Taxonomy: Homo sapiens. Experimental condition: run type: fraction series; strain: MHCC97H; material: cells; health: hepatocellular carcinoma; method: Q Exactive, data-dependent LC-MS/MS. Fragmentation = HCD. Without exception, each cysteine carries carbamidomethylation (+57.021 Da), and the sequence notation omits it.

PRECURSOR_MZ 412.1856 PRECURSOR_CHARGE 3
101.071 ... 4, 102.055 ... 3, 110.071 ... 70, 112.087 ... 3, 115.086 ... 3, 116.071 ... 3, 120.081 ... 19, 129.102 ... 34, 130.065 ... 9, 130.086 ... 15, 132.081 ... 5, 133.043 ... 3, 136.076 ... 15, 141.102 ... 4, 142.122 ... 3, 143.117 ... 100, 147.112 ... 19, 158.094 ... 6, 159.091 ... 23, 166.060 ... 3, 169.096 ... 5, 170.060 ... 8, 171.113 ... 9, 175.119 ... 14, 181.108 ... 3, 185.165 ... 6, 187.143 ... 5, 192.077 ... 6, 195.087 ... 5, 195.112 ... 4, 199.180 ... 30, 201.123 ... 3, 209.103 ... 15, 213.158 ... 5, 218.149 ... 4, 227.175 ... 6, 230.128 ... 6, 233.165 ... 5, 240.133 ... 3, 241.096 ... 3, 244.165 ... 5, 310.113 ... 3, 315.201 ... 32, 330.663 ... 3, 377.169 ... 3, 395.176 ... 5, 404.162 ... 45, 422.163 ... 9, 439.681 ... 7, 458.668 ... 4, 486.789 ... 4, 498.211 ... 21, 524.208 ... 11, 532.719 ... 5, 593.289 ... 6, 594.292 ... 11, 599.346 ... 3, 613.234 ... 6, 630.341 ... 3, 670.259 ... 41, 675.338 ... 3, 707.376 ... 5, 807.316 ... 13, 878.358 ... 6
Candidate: GIWAHGDYCR - confident, 99%
Error: +0.0 ppm; Intensity explained: 57%; Backbone bonds with an ion: 7 of 9; Source protein: Acetoacetyl-CoA synthetase (AACS, Q86V21); Location: 517-526; Order not fixed by the main ion series: G1-I2, Y8-C9
Assigned peaks:
110.07: Imm-H
112.09: Imm-R-NH3
133.04: Imm-C(cam)
136.08: Imm-Y
143.12: a2
158.09: y1-NH3
159.09: Imm-W
171.11: b2
175.12: y1
181.11: internal AH-CO
195.09: internal HG
209.10: internal AH
241.10: y3-NH3^2
310.11: internal HGD
404.16: y6^2
439.68: y7^2
498.21: y3
524.21: y8-NH3^2
532.72: y8^2
613.23: y4
670.26: y5
807.32: y6
878.36: y7